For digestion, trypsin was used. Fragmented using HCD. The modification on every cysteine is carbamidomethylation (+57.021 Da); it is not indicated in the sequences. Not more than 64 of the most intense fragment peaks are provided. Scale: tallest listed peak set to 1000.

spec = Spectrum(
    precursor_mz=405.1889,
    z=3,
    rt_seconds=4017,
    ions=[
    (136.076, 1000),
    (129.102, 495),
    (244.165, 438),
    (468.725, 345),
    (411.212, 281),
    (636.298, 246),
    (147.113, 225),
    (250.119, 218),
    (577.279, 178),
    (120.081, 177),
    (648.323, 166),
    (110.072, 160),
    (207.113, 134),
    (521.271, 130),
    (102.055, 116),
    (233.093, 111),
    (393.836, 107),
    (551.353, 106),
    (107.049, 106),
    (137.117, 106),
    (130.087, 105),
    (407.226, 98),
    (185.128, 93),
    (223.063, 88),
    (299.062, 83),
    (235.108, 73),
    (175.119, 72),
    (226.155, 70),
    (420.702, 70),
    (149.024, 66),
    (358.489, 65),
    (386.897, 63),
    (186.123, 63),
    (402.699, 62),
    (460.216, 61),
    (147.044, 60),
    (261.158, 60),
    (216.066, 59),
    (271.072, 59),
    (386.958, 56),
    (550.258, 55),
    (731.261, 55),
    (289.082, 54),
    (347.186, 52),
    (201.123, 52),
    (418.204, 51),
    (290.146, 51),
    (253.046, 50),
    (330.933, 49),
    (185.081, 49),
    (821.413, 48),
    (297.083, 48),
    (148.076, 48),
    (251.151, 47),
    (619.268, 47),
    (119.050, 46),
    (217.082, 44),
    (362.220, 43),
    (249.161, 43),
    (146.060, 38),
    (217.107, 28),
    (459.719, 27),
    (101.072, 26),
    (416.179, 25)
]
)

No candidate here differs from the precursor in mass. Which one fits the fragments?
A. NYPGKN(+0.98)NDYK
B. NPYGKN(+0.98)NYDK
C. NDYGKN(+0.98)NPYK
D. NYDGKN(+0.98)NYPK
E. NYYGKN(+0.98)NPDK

Choose D, NYDGKN(+0.98)NYPK. Matching the b and y ions to the spectrum gives 3 for A, 2 for B, 7 for C, 9 for D and 3 for E.

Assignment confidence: probable, 95%
Other candidates: NYDGKNN(+0.98)YPK (outside chance, 5%)
Ions assigned under the best match: 129.10 y1-H2O, 130.09 y1-NH3, 136.08 Y immonium, 147.11 y1, 186.12 int(GK), 226.16 y2-H2O, 244.17 y2, 250.12 a2, 402.70 y7-NH3++, 407.23 y3, 411.21 y7++, 416.18 int(DGKN(+0.98)), 459.72 y8-H2O++, 460.22 y8-NH3++, 468.73 y8++, 521.27 y4, 550.26 y9++, 619.27 y5-NH3, 636.30 y5, 821.41 y7